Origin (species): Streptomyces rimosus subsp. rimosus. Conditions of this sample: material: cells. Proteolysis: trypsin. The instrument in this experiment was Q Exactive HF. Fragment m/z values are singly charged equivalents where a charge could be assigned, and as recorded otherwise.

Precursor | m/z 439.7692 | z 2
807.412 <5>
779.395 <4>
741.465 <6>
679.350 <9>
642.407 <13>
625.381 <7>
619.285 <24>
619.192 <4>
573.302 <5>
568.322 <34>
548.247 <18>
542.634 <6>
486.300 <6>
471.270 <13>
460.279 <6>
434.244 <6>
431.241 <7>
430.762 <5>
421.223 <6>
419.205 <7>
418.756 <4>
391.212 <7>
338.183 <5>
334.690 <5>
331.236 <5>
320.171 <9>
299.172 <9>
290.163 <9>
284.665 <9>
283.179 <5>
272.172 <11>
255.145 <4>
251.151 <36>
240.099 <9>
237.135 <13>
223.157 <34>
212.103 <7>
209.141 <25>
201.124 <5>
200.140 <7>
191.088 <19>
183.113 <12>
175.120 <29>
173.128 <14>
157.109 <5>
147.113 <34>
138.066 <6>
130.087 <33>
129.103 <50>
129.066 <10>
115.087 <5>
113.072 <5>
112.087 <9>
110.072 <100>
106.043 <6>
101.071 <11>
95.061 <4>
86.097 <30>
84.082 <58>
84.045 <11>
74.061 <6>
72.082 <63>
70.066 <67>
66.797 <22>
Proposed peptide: HVTLRPR
Confidence in the match: fairly confident, 95%
Next best: -
Modified residues: none | Error: -0.9 ppm | Share of listed intensity explained: 39% | Cleavages seen: 4 of 6 | Organism: Streptomyces rimosus | Precursor neutral mass: 877.524 Da | Order not shown by the fragments: H1-V2, L4-R5
Peaks accounted for: [(110.072, "imm H"), (70.066, "imm P"), (72.082, "imm V"), (86.097, "imm L/I"), (175.120, "y1"), (209.141, "a2"), (237.135, "b2"), (642.407, "y5"), (272.172, "y2"), (320.171, "b3-H2O"), (112.087, "imm R-NH3"), (625.381, "y5-NH3"), (74.061, "imm T"), (430.762, "prec-H2O^2"), (157.109, "y1-H2O"), (338.183, "b3"), (255.145, "y2-NH3")]